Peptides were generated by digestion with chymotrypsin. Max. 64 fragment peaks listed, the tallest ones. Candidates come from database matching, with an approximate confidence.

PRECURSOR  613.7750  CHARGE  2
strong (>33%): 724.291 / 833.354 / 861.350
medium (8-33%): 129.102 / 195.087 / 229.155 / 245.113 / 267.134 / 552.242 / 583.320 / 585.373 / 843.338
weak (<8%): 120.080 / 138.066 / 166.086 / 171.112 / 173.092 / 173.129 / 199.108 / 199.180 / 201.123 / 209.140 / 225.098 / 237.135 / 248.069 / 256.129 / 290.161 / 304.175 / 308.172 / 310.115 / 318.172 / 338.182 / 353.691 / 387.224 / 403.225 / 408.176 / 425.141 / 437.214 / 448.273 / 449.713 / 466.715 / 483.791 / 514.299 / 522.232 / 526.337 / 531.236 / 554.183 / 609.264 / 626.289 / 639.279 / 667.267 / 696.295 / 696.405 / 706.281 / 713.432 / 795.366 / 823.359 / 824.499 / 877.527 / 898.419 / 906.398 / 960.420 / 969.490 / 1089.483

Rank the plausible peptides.
HGLEDGDHVTF (confidence 99%)

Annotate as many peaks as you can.
120.080 (imm F); 166.086 (y1); 171.112 (internal GL); 173.129 (internal VT-CO); 195.087 (b2); 201.123 (internal VT); 209.140 (internal HV-CO); 237.135 (internal HV); 267.134 (y2); 290.161 (b3-H2O); 308.172 (b3); 310.115 (internal GDH); 338.182 (internal HVT); 425.141 (internal DGDH); 437.214 (b4); 522.232 (b10-H2O(2+)); 531.236 (b10(2+)); 552.242 (b5); 609.264 (b6); 696.295 (a7); 706.281 (b7-H2O); 724.291 (b7); 833.354 (a8); 843.338 (b8-H2O); 861.350 (b8); 960.420 (b9); 1089.483 (y10)

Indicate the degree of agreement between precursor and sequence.
The m/z calculates to 613.7755, so the error is -0.7 ppm.

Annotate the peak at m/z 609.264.
The peak at m/z 609.264 belongs to b6, i.e. the first 6 residues (HGLEDG), charge 1+.